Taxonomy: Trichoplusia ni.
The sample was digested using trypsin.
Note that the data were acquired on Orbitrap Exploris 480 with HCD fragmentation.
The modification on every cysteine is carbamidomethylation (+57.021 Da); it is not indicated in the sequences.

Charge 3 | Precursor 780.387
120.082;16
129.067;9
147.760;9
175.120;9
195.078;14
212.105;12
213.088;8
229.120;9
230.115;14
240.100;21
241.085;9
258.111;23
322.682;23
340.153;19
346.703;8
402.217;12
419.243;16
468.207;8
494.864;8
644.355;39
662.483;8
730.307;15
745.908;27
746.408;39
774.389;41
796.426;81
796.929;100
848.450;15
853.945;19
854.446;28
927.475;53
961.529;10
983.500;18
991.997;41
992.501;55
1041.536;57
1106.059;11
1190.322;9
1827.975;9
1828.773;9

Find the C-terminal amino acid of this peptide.
R, arginine.

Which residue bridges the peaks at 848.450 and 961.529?
The interval measures 113.079 and matches leucine or isoleucine (L/I), residue mass 113.084.

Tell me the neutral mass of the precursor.
Applying (m/z − 1.00728) × 3 yields 2338.139 Da.

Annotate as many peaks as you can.
120.08 Imm-F; 129.07 int GA; 175.12 y1; 229.12 int EV; 230.12 a2; 240.10 b2-18; 241.09 b2-17; 258.11 b2; 322.68 y6^2; 340.15 b3-17; 402.22 y3-17; 419.24 y3; 468.21 b4-18; 644.36 y6; 730.31 b6-18; 745.91 y13^2; 746.41 y13^2+i; 774.39 prec-18^3; 796.43 y14^2; 796.93 y14^2+i; 848.45 y8; 853.95 y15^2; 854.45 y15^2+i; 927.48 y16^2; 961.53 y9; 983.50 y17-17^2; 992.00 y17^2; 992.50 y17^2+i; 1041.54 y18^2; 1106.06 y19^2

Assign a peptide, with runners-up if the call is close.
QEVEFDTPFRELGFPGAPFR - 99%

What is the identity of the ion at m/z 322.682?
At m/z 322.682: y6^2, corresponding to the last 6 residues (PGAPFR), charge 2+.

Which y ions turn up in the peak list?
y1, y3, y6, y8, y9, y13, y14, y15, y16, y17, y18 and y19.

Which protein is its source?
FACT complex subunit (LOC113504542, A0A7E5WQQ8), residues 799 to 818.